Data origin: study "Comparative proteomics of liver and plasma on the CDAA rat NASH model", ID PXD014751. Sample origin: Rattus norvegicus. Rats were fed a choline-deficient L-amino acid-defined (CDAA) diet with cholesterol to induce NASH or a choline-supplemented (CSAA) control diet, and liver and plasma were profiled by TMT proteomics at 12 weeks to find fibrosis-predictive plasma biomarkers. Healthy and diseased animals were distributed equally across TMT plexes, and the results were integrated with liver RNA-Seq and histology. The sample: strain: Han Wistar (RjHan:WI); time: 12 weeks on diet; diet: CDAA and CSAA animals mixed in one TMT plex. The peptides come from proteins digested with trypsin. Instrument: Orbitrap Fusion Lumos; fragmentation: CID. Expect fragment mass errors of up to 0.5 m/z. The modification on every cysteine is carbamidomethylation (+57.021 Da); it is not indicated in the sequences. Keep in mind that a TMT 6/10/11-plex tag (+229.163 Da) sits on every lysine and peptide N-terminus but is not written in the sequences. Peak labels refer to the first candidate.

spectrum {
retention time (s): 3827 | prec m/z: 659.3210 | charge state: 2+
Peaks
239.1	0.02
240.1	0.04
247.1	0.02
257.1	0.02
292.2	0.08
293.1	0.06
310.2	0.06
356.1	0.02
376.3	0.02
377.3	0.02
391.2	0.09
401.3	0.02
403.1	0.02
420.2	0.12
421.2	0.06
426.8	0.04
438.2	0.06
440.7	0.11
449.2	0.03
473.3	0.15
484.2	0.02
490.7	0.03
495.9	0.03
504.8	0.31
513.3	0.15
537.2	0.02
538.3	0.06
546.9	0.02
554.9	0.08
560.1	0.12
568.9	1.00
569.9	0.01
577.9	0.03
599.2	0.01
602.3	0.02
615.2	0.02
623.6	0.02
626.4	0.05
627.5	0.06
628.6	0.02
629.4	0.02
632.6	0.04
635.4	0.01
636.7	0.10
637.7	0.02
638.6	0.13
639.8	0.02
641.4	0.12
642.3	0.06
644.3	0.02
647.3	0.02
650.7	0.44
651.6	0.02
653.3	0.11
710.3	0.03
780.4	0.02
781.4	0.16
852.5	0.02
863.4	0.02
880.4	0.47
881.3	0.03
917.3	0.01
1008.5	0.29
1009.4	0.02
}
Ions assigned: 310.2 is y2 +QY | 438.2 is y3 +Q | 537.2 is y4 +V | 538.3 is b3 +GNH | 653.3 is b4 +D | 710.3 is b5 +G | 781.4 is b6 +A | 391.2 is b6²⁺ | 880.4 is b7 +V | 440.7 is b7²⁺ | 1008.5 is b8 +Q | 504.8 is b8²⁺ | 568.9 is b9²⁺ +Q | 292.2 is y2-H2O | 420.2 is y3-H2O | 647.3 is y6-H2O | 852.5 is a7 | 650.7 is prec-H2O²⁺ | 881.3 is b7 isotope | 1009.4 is b8 isotope
Hits:
#1 GNHDGAVQQY [secure]
Molecular formula: C53[13C]4H85N16[15N]O19; Precursor mass error: -2.9 ppm; Neutral mass: 1316.627 Da; Cleavage: one end was not made by the enzyme; Order not fixed by the main ion series: G1-H3